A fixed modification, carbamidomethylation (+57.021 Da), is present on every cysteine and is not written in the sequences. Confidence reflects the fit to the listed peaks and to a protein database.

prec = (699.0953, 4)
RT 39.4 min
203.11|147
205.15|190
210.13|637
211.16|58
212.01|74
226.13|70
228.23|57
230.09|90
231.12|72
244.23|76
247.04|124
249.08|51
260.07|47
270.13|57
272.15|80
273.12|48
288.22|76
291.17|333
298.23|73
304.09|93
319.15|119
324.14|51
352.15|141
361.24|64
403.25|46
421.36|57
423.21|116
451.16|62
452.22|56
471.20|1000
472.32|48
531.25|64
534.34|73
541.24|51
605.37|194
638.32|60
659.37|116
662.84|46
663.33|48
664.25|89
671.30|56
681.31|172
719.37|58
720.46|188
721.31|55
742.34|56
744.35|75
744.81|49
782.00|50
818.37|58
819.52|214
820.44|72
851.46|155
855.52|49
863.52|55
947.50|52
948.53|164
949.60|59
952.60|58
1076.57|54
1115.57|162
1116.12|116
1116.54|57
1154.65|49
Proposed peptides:
1) VM(ox)GFIGGTSDRPAPISDKEVDAIMN(deam)R (high, 85%)
Theoretical neutral mass: 2792.3473 Da
Matched intensity: 27%
Bonds covered: 11 of 25
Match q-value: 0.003
Marked peaks:
203.11|147 "unknown"
205.15|190 "unknown"
210.13|637 "unknown"
211.16|58 "unknown"
212.01|74 "unknown"
226.13|70 "unknown"
228.23|57 "unknown"
230.09|90 "unknown"
231.12|72 "unknown"
244.23|76 "unknown"
247.04|124 "b2"
249.08|51 "unknown"
260.07|47 "unknown"
270.13|57 "unknown"
272.15|80 "y2-H2O"
273.12|48 "unknown"
288.22|76 "unknown"
291.17|333 "unknown"
298.23|73 "unknown"
304.09|93 "b3"
319.15|119 "unknown"
324.14|51 "unknown"
352.15|141 "unknown"
361.24|64 "unknown"
403.25|46 "y3-H2O"
421.36|57 "y3"
423.21|116 "a4"
451.16|62 "b4"
452.22|56 "unknown"
471.20|1000 "unknown"
472.32|48 "unknown"
531.25|64 "unknown"
534.34|73 "y4"
541.24|51 "unknown"
605.37|194 "y5"
638.32|60 "unknown"
659.37|116 "b19+++"
662.84|46 "unknown"
663.33|48 "unknown"
664.25|89 "unknown"
671.30|56 "unknown"
681.31|172 "unknown"
719.37|58 "unknown"
720.46|188 "y6"
721.31|55 "y6 13C"
742.34|56 "unknown"
744.35|75 "unknown"
744.81|49 "unknown"
782.00|50 "unknown"
818.37|58 "unknown"
819.52|214 "y7"
820.44|72 "y7 13C"
851.46|155 "unknown"
855.52|49 "unknown"
863.52|55 "unknown"
947.50|52 "unknown"
948.53|164 "y8"
949.60|59 "y8 13C"
952.60|58 "unknown"
1076.57|54 "y9"
1115.57|162 "y21++"
1116.12|116 "unknown"
1116.54|57 "unknown"
1154.65|49 "unknown"

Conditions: The digest was prepared with trypsin. Fragmentation: HCD. Fragment tolerance: 0.5 m/z.